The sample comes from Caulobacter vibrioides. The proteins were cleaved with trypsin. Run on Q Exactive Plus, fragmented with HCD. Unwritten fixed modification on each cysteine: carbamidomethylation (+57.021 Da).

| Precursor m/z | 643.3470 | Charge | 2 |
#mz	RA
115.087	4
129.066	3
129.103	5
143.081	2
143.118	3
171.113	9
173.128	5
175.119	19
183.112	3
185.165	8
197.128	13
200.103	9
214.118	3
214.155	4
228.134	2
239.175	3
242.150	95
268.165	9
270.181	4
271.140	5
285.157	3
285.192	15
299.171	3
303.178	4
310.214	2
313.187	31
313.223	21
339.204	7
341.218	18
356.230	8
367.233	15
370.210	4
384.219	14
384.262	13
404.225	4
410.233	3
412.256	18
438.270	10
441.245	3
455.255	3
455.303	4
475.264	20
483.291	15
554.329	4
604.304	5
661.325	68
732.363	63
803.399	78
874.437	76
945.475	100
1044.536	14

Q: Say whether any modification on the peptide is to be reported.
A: No, none.

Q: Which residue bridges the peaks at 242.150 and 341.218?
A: Taking the difference yields 99.068, in agreement with valine (V), residue mass 99.068.

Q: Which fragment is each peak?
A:
| m/z | ion |
|---|---|
| 175.119 | y1 +R |
| 303.178 | y2 +Q |
| 404.225 | y3 +T |
| 475.264 | y4 +A |
| 604.304 | y5 +E |
| 661.325 | y6 +G |
| 732.363 | y7 +A |
| 803.399 | y8 +A |
| 874.437 | y9 +A |
| 945.475 | y10 +A |
| 1044.536 | y11 +V |
| 129.066 | b2 +AG |
| 242.150 | b3 +L |
| 341.218 | b4 +V |
| 412.256 | b5 +A |
| 483.291 | b6 +A |
| 554.329 | b7 +A |
| 214.155 | a3 |
| 313.223 | a4 |
| 384.262 | a5 |
| 115.087 | internal-AA-CO |
| 143.081 | internal-AA |
| 143.118 | internal-GL-CO |
| 171.113 | internal-GL |
| 200.103 | internal-AAG |
| 214.118 | internal-AAA |
| 270.181 | internal-GLV |
| 271.140 | internal-AAAG |
| 285.157 | internal-AAAA |
| 313.187 | internal-VAAA |

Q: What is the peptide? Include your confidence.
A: AGLVAAAAGEATQR (secure)

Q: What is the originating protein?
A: Peptidase, M16 family (CCNA_02721, A0A0H3CCX1), residues 430 to 443.